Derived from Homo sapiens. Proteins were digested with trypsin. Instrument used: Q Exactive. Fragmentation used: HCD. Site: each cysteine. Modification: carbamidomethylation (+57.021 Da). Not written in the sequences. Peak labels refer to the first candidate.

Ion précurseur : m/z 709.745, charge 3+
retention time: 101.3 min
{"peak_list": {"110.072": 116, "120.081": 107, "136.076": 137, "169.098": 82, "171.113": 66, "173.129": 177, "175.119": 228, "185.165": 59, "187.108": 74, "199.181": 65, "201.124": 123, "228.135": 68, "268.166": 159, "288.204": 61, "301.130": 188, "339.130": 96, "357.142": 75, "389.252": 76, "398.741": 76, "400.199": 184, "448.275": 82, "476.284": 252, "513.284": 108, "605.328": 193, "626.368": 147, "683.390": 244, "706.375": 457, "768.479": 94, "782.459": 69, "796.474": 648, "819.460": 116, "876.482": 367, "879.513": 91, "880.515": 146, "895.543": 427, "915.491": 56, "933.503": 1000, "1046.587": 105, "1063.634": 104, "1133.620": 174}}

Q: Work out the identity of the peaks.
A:
mz,ion
175.12,y1 +R
288.20,y2 +I
389.25,y3 +T
476.28,y4 +S
605.33,y5 +E
706.38,y6 +T
819.46,y7 +L
876.48,y8 +G
933.50,y9 +G
1046.59,y10 +L
1133.62,y11 +S
301.13,b2 +YH
400.20,b3 +V
513.28,b4 +L
626.37,b5 +L
683.39,b6 +G
796.47,b7 +L
398.74,b7^2
895.54,b8 +V
448.28,b8^2
915.49,y9-18
1063.63,b10-18
768.48,a7
169.10,internal VS-18
171.11,internal LG
173.13,internal SL-28
187.11,internal VS
201.12,internal SL
228.14,internal LGG
110.07,H immonium
136.08,Y immonium

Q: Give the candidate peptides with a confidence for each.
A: YHVLLGLVVSLGGLTESTIR
Estimated probability: 99%
Other contenders: n/a

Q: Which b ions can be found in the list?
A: b2, b3, b4, b5, b6, b7 and b8.

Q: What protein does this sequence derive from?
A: Tubulin-specific chaperone D (TBCD, Q9BTW9), residues 980 to 999.

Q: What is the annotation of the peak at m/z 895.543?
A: m/z 895.543 is identified as b8, representing the first 8 residues (YHVLLGLV), charge 1+.

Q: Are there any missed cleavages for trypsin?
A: There are none.